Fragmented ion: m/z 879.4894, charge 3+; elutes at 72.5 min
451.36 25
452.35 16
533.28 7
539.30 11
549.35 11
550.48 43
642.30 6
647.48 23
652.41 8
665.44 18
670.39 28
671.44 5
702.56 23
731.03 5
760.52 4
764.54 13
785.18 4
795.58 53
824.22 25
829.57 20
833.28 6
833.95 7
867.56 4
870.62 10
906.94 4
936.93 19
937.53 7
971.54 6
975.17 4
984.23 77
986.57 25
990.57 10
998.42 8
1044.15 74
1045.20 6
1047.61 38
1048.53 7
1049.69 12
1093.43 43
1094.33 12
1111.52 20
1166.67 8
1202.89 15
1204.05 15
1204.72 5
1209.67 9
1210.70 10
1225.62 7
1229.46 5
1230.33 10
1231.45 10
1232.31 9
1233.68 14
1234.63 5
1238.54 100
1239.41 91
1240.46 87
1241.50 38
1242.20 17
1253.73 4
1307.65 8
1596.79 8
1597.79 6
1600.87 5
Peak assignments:
451.36  y1 +K[TMTpro]
550.48  y2 +V
665.44  y3 +D
764.54  y4 +V
990.57  y6 +PE
1047.61  y7 +G
1233.68  y9 +GE
906.94  y11++ +FK[TMTpro]
984.23  y13++ +PG
1049.69  y14++ +M
539.30  b2 +[TMTpro]-FS
670.39  b3 +M
971.54  b6 +PGF
702.56  b7++ +K[TMTpro]
731.03  b8++ +G
795.58  b9++ +E
824.22  b10++ +G
936.93  b12++ +PE
986.57  b13++ +V
1044.15  b14++ +D
647.48  y3-H2O
975.17  y13-H2O++
652.41  b3-H2O
642.30  a3
1093.43  y15++ or b15++
671.44  b3 iso1
1048.53  y7 iso1
1234.63  y9 iso1
Assignment: [TMTpro]-FSMPGFK[TMTpro]GEGPEVDVK[TMTpro], probability 0.99
Mods: a TMTpro tag on the N-terminus, a TMTpro tag on K7 and a TMTpro tag on K16 | Theoretical neutral mass: 2635.4501 Da | Mass error: -1.4 ppm | Explained intensity: 51% | Bond coverage: 12 of 15 | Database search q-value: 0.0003 | Taxon: Homo sapiens | Observed mass: 2635.446 Da | Residues whose order the peaks leave open: F1-S2, P4-G5, P11-E12

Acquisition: The sample under study is from Homo sapiens. The sample: strain: neuroblastoma cell line expressing inducible ALK-BirA*; material: cells; extract: streptavidin pull-down of biotinylated proteins. Digestion: trypsin. The mass spectrometer used was Orbitrap Fusion Lumos, with CID as the fragmentation method. Expect fragment mass errors of up to 0.5 m/z.